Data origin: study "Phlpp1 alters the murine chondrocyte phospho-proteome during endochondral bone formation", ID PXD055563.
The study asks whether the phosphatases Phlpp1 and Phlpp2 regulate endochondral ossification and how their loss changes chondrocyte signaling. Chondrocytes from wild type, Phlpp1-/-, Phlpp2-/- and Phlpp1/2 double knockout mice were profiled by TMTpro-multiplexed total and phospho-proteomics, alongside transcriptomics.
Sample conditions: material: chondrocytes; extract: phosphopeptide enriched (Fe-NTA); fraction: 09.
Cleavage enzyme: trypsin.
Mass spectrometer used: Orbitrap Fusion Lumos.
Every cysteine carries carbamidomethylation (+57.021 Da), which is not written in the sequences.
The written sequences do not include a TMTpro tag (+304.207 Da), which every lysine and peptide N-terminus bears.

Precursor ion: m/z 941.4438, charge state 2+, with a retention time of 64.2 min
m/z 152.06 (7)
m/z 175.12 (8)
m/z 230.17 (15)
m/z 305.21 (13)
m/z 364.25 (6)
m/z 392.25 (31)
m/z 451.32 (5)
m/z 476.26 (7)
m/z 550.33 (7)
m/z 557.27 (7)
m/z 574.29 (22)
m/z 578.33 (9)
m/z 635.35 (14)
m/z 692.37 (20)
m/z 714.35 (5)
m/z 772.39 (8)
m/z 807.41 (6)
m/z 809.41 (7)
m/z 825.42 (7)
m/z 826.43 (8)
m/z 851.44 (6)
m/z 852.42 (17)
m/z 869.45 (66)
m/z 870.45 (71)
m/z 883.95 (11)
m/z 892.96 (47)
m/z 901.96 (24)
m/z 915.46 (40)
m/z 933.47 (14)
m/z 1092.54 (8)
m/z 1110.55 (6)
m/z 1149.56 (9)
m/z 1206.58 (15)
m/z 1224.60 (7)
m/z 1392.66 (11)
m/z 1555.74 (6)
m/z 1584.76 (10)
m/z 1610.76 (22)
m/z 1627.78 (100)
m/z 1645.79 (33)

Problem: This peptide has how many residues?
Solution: Residue count: 16.

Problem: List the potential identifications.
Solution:
* SWGGPGS(+79.97)PPTPSGTGR (0.98)

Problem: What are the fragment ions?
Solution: y1 at 175.12, y6 at 574.29, y8 at 772.39, y9 at 869.45, b1 at 392.25, b2 at 578.33, b3 at 635.35, b4 at 692.37, y6-NH3 at 557.27, y9-H2O at 851.44, y9-NH3 at 852.42, y12-H3PO4 at 1092.54, y13-H3PO4 at 1149.56, y14-H3PO4 at 1206.58, y15-H3PO4 at 1392.66, b7-H3PO4 at 915.46, a1 at 364.25, a2 at 550.33, cleaved tag at 305.21, y9 M+1 at 870.45

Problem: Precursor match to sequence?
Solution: From the calculated m/z, 941.4444, an error of -0.7 ppm follows.

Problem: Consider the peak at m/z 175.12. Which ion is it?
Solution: The m/z 175.12 peak is y1, meaning the last residue (R), charge 1+.

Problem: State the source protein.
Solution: Sesquipedalian-2 (Pheta2, Q14B98), residues 26 to 41.

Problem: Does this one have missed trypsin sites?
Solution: Zero missed sites.